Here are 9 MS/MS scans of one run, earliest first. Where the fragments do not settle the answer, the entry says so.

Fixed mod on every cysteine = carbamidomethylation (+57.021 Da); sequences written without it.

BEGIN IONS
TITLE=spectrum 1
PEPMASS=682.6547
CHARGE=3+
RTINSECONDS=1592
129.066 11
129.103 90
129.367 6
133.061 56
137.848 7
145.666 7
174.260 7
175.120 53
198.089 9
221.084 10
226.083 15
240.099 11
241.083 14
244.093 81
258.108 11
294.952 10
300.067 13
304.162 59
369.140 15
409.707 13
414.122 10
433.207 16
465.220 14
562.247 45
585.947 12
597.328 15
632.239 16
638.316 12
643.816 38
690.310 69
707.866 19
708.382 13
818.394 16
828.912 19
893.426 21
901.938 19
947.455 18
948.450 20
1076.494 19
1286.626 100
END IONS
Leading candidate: N[+0.9840]QEQMKPLEEKQEEER (low, 55%); alternatively NQ[+0.9840]EQMKPLEEKQEEER (low, 40%)
Same sequence; the site is what is uncertain.
Assignments, taking the likeliest candidate: 175.120 -> y1; 226.083 -> b2-H2O; 240.099 -> int(QE-H2O); 244.093 -> b2; 258.108 -> int(QE); 304.162 -> y2; 409.707 -> y6(2+); 433.207 -> y3; 465.220 -> y7-H2O(2+); 562.247 -> y4; 597.328 -> int(PLEEK); 632.239 -> b5; 643.816 -> y10(2+); 690.310 -> y5; 707.866 -> y11(2+); 818.394 -> y6; 828.912 -> y13-NH3(2+); 893.426 -> y14-NH3(2+); 901.938 -> y14(2+); 947.455 -> y7; 1076.494 -> y8; 1286.626 -> y10

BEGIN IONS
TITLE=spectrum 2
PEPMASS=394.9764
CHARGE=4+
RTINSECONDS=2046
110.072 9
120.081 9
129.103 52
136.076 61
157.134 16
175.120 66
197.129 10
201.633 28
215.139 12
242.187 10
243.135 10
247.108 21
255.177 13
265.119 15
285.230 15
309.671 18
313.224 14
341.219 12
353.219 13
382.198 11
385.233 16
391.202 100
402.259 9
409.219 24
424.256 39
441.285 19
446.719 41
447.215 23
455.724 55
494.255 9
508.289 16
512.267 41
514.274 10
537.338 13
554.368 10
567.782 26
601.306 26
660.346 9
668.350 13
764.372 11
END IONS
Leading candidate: IKAIQLEYSEARR (very high, 98%)
Assignments: 136.076 -> immonium Y; 175.120 -> y1; 201.633 -> y3(2+); 215.139 -> int(LE-CO); 242.187 -> b2; 243.135 -> int(LE); 285.230 -> a3; 309.671 -> y5(2+); 313.224 -> b3; 382.198 -> y6-H2O(2+); 385.233 -> y3-NH3; 391.202 -> y6(2+); 402.259 -> y3; 441.285 -> int(KAIQ); 446.719 -> y7-H2O(2+); 447.215 -> y7-NH3(2+); 455.724 -> y7(2+); 512.267 -> y8(2+); 514.274 -> y4-NH3; 537.338 -> b5-NH3; 554.368 -> b5; 567.782 -> y9-NH3(2+); 601.306 -> y5-NH3; 668.350 -> y11(2+); 764.372 -> y6-NH3

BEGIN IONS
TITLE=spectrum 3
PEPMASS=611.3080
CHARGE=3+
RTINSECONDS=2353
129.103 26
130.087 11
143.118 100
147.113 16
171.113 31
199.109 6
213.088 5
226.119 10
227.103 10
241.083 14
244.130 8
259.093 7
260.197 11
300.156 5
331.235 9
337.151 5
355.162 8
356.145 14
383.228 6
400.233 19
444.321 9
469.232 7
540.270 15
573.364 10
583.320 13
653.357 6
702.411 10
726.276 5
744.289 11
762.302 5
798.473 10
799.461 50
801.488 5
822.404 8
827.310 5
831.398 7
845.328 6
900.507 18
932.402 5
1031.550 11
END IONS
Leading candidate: AVEEEDKMTPEQ[+0.9840]LAIK (very high, 99%)
Assignments: 129.103 -> y1-H2O; 130.087 -> y1-NH3; 143.118 -> a2; 147.113 -> y1; 171.113 -> b2; 199.109 -> int(TP); 227.103 -> int(PE); 241.083 -> int(EE-H2O); 244.130 -> int(DK); 259.093 -> int(EE); 260.197 -> y2; 300.156 -> b3; 331.235 -> y3; 356.145 -> int(PEQ[+0.9840]); 400.233 -> y7(2+); 444.321 -> y4; 469.232 -> int(PEQ[+0.9840]L); 540.270 -> int(PEQ[+0.9840]LA); 573.364 -> y5; 653.357 -> int(PEQ[+0.9840]LAI); 702.411 -> y6; 799.461 -> y7; 822.404 -> y14-H2O(2+); 831.398 -> y14(2+); 900.507 -> y8; 932.402 -> b8; 1031.550 -> y9

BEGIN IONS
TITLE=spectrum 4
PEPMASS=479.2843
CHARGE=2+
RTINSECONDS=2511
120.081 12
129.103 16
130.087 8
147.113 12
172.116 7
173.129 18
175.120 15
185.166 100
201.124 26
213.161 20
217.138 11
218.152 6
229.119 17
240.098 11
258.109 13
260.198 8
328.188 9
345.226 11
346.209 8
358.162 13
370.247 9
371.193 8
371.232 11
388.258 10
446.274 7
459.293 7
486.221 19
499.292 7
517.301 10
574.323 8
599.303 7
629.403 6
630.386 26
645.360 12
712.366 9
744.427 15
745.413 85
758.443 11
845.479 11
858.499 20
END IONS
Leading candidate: VLDLQ[+0.9840]QIK (very high, 99%)
Assignments: 129.103 -> y1-H2O; 130.087 -> y1-NH3; 147.113 -> y1; 185.166 -> a2; 213.161 -> b2; 229.119 -> int(LD); 258.109 -> int(Q[+0.9840]Q); 260.198 -> y2; 328.188 -> b3; 358.162 -> int(DLQ[+0.9840]); 370.247 -> y3-H2O; 371.193 -> int(LQ[+0.9840]Q); 371.232 -> y3-NH3; 388.258 -> y3; 486.221 -> int(DLQ[+0.9840]Q); 499.292 -> y4-H2O; 517.301 -> y4; 630.386 -> y5; 745.413 -> y6; 858.499 -> y7
Likely co-fragmented peptide: ISLADIAQK [z=2] - 201.124 -> b2; 346.209 -> y3; 459.293 -> y4; 574.323 -> y5; 645.360 -> y6; 758.443 -> y7; 845.479 -> y8

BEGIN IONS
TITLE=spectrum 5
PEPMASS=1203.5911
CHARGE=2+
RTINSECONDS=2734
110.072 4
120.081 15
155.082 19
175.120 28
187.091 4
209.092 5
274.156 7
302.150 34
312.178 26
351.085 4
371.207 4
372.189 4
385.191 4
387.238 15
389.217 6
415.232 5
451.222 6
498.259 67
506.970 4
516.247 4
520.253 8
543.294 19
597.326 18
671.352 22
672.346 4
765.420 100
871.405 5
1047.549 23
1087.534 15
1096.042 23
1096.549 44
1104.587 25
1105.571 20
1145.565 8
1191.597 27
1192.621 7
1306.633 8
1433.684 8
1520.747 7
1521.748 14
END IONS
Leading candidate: DVPGFLQQSQNSGPGQPAVWHR as its M+1 isotope (moderate, 70%); alternatively DVPGFLQQSQN[+0.9840]SGPGQPAVWHR (very low, 15%)
Assignments, taking the likeliest candidate: 110.072 -> immonium H; 120.081 -> immonium F; 155.082 -> int(PG); 175.120 -> y1; 302.150 -> int(PGF); 312.178 -> y2; 389.217 -> int(FLQ); 415.232 -> int(PGFL); 498.259 -> y3; 516.247 -> b5; 543.294 -> int(PGFLQ); 597.326 -> y4; 671.352 -> int(PGFLQQ); 765.420 -> y6; 1047.549 -> y9; 1087.534 -> y10-NH3; 1096.042 -> y20(2+); 1096.549 -> y20(2+) M+1; 1104.587 -> y10; 1145.565 -> y21(2+); 1191.597 -> y11; 1433.684 -> y13; 1520.747 -> y14; 1521.748 -> y14 M+1

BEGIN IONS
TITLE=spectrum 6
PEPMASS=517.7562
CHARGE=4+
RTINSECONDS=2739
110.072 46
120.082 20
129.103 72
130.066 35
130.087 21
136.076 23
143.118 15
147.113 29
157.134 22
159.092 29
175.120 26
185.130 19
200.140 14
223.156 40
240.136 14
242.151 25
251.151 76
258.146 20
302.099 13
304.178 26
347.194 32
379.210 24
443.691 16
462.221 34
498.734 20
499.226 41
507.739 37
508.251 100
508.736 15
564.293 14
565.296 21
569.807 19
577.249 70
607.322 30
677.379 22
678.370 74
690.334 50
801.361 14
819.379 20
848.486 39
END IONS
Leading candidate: HLAGEVAKEWQELDDAEK (very high, 99%)
Assignments: 110.072 -> immonium H; 129.103 -> y1-H2O; 130.087 -> y1-NH3; 147.113 -> y1; 157.134 -> int(LA-CO); 159.092 -> immonium W; 185.130 -> int(LA); 200.140 -> int(AK); 223.156 -> a2; 242.151 -> int(LAG); 251.151 -> b2; 258.146 -> y2-H2O; 302.099 -> int(DDA); 304.178 -> b3-H2O; 347.194 -> y3; 379.210 -> b4; 462.221 -> y4; 508.251 -> b5; 577.249 -> y5; 607.322 -> b6; 690.334 -> y6; 801.361 -> y7-H2O; 819.379 -> y7

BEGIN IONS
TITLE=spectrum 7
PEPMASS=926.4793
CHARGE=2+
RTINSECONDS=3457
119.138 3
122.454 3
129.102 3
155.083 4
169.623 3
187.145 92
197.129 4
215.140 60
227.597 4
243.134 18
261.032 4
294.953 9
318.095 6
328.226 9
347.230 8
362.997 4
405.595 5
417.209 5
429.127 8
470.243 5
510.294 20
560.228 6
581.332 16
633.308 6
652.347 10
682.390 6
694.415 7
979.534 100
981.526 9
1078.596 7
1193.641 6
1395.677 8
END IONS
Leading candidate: TILESN[+0.9840]DVPGMLAYSLK (very high, 98%)
Assignments: 129.102 -> y1-H2O; 155.083 -> int(PG); 187.145 -> a2; 197.129 -> b2-H2O; 215.140 -> b2; 243.134 -> int(LE); 318.095 -> int(SN[+0.9840]D); 328.226 -> b3; 347.230 -> y3; 470.243 -> int(PGMLA); 510.294 -> y4; 581.332 -> y5; 633.308 -> int(PGMLAY); 694.415 -> y6; 979.534 -> y9; 1078.596 -> y10; 1395.677 -> y13

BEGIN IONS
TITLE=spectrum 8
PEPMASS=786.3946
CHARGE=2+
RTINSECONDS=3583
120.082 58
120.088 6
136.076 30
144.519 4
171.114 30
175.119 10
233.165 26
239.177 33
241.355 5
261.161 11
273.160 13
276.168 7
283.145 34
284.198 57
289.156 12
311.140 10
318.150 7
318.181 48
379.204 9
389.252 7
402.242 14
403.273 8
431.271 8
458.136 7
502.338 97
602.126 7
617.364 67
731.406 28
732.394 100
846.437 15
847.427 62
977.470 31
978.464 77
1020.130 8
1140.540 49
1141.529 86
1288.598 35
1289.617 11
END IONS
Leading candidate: IGLFYMDN[+0.9840]DLITR (very high, 99%)
Assignments: 120.082 -> immonium F; 136.076 -> immonium Y; 171.114 -> b2; 175.119 -> y1; 233.165 -> int(LF-CO); 261.161 -> int(LF); 276.168 -> y2; 283.145 -> int(FY-CO); 284.198 -> b3; 311.140 -> int(FY); 318.181 -> int(GLF); 389.252 -> y3; 403.273 -> a4; 431.271 -> b4; 502.338 -> y4; 617.364 -> y5; 732.394 -> y6; 847.427 -> y7; 978.464 -> y8; 1141.529 -> y9; 1288.598 -> y10

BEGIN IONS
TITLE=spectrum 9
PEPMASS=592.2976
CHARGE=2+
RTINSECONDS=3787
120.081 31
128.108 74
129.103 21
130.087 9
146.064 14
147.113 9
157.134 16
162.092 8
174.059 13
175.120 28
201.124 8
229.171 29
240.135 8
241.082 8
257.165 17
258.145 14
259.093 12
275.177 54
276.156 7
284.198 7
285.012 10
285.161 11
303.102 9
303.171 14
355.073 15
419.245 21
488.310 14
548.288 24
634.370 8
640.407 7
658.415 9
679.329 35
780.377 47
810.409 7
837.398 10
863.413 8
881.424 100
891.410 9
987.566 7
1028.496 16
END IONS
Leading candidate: [+42.0106]-LFTTMELMR (very high, 99%)
Assignments: 120.081 -> immonium F; 128.108 -> a1; 175.120 -> y1; 275.177 -> a2; 285.161 -> b2-H2O; 303.171 -> b2; 419.245 -> y3; 548.288 -> y4; 679.329 -> y5; 780.377 -> y6; 863.413 -> y7-H2O; 881.424 -> y7; 1028.496 -> y8

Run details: The material is from Homo sapiens. Proteins were cut into peptides with trypsin. Fragmentation: HCD.